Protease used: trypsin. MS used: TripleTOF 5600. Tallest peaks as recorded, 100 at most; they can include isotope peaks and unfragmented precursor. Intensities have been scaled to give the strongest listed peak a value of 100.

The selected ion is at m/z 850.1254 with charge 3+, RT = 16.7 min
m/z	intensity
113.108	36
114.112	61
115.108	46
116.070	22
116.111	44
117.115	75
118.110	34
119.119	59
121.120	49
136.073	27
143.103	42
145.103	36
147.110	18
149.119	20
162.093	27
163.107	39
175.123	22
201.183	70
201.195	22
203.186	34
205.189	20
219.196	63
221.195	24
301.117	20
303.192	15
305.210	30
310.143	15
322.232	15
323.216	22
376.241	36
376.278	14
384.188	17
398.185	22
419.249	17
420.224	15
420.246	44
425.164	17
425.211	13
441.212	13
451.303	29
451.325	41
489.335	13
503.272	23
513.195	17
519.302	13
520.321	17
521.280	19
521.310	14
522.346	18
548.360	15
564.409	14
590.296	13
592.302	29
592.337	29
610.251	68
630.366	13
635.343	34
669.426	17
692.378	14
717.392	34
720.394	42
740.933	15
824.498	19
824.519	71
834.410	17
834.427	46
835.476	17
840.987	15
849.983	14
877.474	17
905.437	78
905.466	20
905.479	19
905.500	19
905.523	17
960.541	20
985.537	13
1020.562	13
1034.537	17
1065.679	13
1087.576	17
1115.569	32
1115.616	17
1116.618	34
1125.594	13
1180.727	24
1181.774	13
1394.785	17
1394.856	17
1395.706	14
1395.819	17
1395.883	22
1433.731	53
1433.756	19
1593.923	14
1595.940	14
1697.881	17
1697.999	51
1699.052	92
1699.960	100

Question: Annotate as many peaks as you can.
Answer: 451.33 y1 +K[+304.2054], 564.41 y2 +I, 824.52 y4 +PY, 1433.76 y10, 717.39 y10 2+, 420.25 b1 +[+304.2054]-D, 592.34 b3 +TA, 720.39 b4 +Q, 834.43 b5 +N, 905.47 b6 +A, 1115.62 b8 +PL, 877.47 a6, 113.11 reporter, 114.11 reporter, 115.11 reporter, 116.11 reporter, 117.12 reporter, 118.11 reporter, 119.12 reporter, 121.12 reporter

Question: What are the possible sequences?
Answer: [+304.2054]-DTAQNAPLPPDGQDPYIK[+304.2054], probability 99%